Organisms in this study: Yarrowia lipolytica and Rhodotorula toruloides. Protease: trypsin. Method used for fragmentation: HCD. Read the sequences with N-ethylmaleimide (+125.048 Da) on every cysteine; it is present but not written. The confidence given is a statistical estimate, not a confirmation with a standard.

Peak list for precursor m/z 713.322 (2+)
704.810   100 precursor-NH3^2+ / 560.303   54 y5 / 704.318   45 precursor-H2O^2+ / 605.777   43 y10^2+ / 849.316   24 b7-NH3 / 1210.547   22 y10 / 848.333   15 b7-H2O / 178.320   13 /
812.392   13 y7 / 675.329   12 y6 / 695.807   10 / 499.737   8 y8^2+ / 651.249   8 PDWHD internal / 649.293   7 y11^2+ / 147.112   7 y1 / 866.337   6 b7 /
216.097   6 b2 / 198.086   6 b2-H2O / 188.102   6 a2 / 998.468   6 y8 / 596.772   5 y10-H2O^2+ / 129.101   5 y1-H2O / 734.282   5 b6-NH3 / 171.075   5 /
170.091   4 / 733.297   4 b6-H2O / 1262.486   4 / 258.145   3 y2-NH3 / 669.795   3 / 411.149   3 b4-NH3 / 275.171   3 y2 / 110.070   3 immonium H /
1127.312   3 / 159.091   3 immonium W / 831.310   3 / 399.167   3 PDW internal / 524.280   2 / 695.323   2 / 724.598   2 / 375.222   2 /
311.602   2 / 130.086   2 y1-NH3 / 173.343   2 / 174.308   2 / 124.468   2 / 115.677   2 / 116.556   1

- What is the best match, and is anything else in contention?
  QSPDWHDPSTQK
Confidence in the match: 99%
Lower-ranked matches: -

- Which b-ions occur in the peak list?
  b2 and b7.

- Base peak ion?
  The annotation at m/z 704.810 is precursor-NH3^2+, which stands for the whole peptide after loss of ammonia.

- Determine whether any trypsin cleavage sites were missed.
  None present.